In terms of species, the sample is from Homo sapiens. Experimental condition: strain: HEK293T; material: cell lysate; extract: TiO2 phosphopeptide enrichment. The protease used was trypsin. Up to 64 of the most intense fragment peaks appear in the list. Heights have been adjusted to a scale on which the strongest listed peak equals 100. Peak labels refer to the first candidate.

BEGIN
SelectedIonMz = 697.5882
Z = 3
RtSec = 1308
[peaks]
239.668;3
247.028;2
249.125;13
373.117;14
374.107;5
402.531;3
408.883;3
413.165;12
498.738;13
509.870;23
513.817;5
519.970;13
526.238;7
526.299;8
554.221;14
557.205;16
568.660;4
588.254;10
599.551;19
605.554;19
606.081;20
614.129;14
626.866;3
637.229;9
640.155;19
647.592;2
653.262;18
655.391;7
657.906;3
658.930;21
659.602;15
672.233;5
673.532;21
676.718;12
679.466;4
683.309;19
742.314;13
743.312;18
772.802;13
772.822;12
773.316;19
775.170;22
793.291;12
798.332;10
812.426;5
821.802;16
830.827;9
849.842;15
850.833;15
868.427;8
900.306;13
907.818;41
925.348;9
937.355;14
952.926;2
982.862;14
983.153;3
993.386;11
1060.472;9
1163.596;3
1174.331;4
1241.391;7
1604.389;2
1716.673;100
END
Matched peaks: y(4) at 526.299; y(8) at 1060.472; y(12)++ at 793.291; y(13)++ +G at 821.802; y(15)++ +GD at 907.818; y(15)+++ at 605.554; y(15)-H3PO4 at 1716.673; a(2) at 249.125
Shortlist: {"EFGDGS[Phospho]DENEM[Oxidation]EEHELK": "probable, 90%"}
Mods: phosphorylation on S6 and oxidation on M11; Mass error: -1.5 ppm; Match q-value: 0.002; Species: Homo sapiens; Neutral mass: 2089.743 Da; Residues whose order the peaks leave open: E1-F2, G3-D4, S6-N9, E10-E13, H14-K17